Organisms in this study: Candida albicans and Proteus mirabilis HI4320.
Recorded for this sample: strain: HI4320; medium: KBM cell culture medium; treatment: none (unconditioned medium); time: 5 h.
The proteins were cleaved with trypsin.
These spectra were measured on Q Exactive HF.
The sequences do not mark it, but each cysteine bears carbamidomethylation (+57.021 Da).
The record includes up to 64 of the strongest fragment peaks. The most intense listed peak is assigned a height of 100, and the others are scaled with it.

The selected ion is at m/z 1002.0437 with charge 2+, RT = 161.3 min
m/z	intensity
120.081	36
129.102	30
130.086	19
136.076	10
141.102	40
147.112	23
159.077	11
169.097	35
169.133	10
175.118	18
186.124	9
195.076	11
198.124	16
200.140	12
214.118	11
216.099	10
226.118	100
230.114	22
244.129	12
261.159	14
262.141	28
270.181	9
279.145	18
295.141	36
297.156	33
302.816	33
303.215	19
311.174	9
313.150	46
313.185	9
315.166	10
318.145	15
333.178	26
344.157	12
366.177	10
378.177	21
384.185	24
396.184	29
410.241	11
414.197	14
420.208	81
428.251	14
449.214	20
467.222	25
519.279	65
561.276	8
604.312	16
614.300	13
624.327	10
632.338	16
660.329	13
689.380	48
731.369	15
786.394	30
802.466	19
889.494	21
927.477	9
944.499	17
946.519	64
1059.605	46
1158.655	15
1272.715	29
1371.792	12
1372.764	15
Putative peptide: APQSTFVNVLGSLGIVSADK (prob. 0.99)
PTMs: none; Chemical formula: C89H147N23O29; Share of listed intensity explained: 73%; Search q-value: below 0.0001; Source protein: Nickel/di-oligopepetide ABC transporter, substrate-binding protein (yntA, B4EXB5); Protein positions: 144-163; Measured neutral mass: 2002.073 Da
Matched peaks: 120.08: immonium F, 129.10: y1-H2O, 130.09: y1-NH3, 141.10: a2, 147.11: y1, 159.08: int(SA), 169.10: b2, 186.12: int(VN-CO), 198.12: int(PQ-CO), 214.12: int(VN), 216.10: int(QS), 226.12: int(PQ), 244.13: y2-H2O, 262.14: y2, 270.18: int(VLG), 279.15: b3-H2O, 295.14: int(PQS-H2O), 297.16: b3, 313.15: int(PQS), 313.19: int(VNV), 315.17: y3-H2O, 333.18: y3, 366.18: b4-H2O, 384.19: b4, 414.20: int(PQST), 420.21: y4, 467.22: b5-H2O, 519.28: y5, 614.30: b6-H2O, 689.38: y7, 731.37: b7, 802.47: y8, 889.49: y9, 944.50: b9, 946.52: y10, 1059.61: y11, 1158.66: y12, 1272.72: y13, 1371.79: y14